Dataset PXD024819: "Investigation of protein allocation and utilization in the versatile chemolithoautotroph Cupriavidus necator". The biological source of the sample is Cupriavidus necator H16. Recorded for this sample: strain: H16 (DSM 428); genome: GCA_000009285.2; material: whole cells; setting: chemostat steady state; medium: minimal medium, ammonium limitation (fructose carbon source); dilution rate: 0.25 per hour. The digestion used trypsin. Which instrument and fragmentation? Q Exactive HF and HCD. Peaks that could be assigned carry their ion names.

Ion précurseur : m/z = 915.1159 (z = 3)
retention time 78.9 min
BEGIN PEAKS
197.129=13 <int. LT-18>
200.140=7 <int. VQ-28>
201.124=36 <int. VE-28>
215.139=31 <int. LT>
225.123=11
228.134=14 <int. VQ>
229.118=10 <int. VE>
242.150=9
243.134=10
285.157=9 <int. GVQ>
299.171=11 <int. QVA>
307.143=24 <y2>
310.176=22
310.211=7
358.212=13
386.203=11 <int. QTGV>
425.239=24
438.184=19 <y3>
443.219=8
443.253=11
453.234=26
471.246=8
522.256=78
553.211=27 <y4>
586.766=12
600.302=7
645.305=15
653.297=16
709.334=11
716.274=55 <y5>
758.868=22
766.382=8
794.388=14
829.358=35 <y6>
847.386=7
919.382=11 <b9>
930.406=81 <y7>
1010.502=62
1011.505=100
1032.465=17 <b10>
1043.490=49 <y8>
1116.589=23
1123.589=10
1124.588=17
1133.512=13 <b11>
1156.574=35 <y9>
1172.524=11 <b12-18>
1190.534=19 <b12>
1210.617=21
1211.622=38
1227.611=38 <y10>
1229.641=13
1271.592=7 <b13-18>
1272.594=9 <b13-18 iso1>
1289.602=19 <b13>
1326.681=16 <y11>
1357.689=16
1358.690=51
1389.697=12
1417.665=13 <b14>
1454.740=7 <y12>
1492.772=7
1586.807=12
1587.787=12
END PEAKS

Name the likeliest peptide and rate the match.
* GQTGVEM(+15.99)EALTGVQVALLTIYDMC(+57.02)K, probability 0.99

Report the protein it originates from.
Cyclic pyranopterin monophosphate synthase (moaC, Q0KE68), residues 107 to 131.

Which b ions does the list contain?
b9, b10, b11, b12, b13 and b14.

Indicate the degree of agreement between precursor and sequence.
-0.7 ppm, based on a calculated m/z of 915.1166.

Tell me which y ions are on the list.
y2, y3, y4, y5, y6, y7, y8, y9, y10, y11 and y12.